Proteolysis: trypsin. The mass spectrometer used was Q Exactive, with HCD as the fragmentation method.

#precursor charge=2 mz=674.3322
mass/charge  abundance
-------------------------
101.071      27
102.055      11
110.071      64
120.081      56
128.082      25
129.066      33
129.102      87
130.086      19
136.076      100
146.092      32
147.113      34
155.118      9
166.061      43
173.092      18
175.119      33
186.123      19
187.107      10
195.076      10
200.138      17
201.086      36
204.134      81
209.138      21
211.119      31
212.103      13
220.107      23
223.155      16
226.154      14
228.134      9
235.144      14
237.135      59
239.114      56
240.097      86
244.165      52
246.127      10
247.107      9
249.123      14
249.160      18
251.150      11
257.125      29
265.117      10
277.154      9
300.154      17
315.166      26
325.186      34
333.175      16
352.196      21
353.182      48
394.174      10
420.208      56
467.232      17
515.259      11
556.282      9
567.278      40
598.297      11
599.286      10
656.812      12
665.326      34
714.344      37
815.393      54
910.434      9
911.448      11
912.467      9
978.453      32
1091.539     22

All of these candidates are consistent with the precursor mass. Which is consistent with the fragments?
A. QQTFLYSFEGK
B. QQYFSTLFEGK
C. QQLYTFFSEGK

Final answer: C, QQLYTFFSEGK. b and y ions that find a matching peak: 6 for A, 5 for B and 10 for C.

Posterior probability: 99%
Fragment assignments: 101.07 is a1 | 102.06 is immonium E | 120.08 is immonium F | 129.10 is y1-18 | 130.09 is y1-17 | 136.08 is immonium Y | 147.11 is y1 | 186.12 is y2-18 | 187.11 is y2-17 | 204.13 is y2 | 239.11 is b2-18 | 240.10 is b2-17 | 247.11 is internal-YT-18 | 249.12 is internal-TF | 249.16 is internal-LY-28 | 257.13 is b2 | 265.12 is internal-YT | 277.15 is internal-LY | 315.17 is y3-18 | 333.18 is y3 | 352.20 is b3-18 | 353.18 is b3-17 | 420.21 is y4 | 515.26 is b4-18 | 567.28 is y5 | 665.33 is parent-18^2 | 714.34 is y6 | 815.39 is y7 | 978.45 is y8 | 1091.54 is y9